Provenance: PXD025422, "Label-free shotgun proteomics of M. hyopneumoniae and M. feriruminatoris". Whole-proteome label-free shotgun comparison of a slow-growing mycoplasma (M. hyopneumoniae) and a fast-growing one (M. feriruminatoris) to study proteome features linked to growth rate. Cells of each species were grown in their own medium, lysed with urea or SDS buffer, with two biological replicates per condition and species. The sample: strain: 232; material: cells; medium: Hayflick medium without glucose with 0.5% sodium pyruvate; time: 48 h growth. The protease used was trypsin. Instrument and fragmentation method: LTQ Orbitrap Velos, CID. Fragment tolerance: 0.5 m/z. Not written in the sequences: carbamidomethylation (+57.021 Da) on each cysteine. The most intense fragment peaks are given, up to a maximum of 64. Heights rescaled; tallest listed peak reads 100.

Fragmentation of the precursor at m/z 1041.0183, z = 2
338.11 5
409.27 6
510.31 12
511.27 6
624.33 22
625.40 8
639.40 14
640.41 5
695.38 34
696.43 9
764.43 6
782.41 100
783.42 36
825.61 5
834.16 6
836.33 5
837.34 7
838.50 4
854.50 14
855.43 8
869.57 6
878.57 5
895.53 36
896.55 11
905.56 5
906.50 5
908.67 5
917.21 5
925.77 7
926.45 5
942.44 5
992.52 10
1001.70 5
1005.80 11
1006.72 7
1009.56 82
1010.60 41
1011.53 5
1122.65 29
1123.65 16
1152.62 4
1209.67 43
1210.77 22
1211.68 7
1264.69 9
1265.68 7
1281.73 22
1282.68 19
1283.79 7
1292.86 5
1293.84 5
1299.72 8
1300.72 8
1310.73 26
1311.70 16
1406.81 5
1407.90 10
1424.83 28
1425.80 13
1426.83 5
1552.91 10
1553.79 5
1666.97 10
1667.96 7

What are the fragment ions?
y2 (338.11), y3 (409.27), y4 (510.31), y5 (624.33), y6 (695.38), y7 (782.41), y8 (895.53), y9 (1009.56), y10 (1122.65), y11 (1209.67), y12 (1310.73), y13 (1424.83), y14 (1552.91), y15 (1666.97), y15 2+ (834.16), y16 2+ (869.57), b12 (1299.72), y7-H2O (764.43), y8-NH3 (878.57), y9-NH3 (992.52), y13-H2O (1406.81), b6-H2O (639.40), b8-H2O (854.50), b9-NH3 (942.44), b12-H2O (1281.73), y5 isotope (625.40), y6 isotope (696.43), y7 isotope (783.42), y8 isotope (896.55), y9 isotope (1010.60), y10 isotope (1123.65), y11 isotope (1210.77), b12 isotope (1300.72), y12 isotope (1311.70), y13 isotope (1425.80), y15 isotope (1667.96)

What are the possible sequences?
ETLANQNTSLNLSANTAYR
Confidence: 99%

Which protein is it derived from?
DUF1410 domain-containing protein (mhp447, Q600K8, Mesomycoplasma hyopneumoniae), residues 2542 to 2560.

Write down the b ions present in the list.
b12.

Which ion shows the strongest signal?
The peak at m/z 782.41 belongs to y7, i.e. the last 7 residues (SANTAYR), charge 1+.

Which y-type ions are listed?
y2, y3, y4, y5, y6, y7, y8, y9, y10, y11, y12, y13, y14, y15 and y16.